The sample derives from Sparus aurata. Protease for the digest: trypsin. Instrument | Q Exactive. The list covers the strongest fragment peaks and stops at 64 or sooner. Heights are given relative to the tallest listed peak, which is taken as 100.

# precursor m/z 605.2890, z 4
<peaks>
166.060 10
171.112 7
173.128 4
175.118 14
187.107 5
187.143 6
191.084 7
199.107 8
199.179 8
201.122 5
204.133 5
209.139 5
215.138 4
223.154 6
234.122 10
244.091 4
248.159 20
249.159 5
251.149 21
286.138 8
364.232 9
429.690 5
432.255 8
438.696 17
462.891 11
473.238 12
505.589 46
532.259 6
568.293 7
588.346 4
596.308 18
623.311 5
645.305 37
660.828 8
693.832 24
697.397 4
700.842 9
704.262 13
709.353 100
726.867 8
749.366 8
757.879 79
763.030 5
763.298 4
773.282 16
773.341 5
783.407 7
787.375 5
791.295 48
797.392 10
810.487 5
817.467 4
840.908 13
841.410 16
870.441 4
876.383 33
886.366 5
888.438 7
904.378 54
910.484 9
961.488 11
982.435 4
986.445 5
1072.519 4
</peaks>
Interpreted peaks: y11++ = 709.353, y12++ = 757.879, b8 = 904.378, b7 = 791.295, y12+++ = 505.589, a8 = 876.383, y9++ = 596.308, b7-H2O = 773.282, b6 = 704.262, y11+++ = 473.238, y11-NH3++ = 700.842, y12-NH3++ = 749.366, internal PT = 199.107, y3 = 432.255, y10++ = 660.828, y7 = 888.438, internal PT-CO = 171.112, y19+++ = 763.030, b8-H2O = 886.366, internal SL = 201.122, internal SL-CO = 173.128, a7 = 763.298
Best candidate: MGERDDSLPPEFRPTEEERK
Posterior probability: 0.90
PTMs: none; Formula: C101H160N30O37S; Monoisotopic mass: 2417.1281 Da; Share of listed intensity explained: 57%; Bond coverage: 9 of 19; From protein: Calpastatin (cast, A0A671UB59); Taxon: Sparus aurata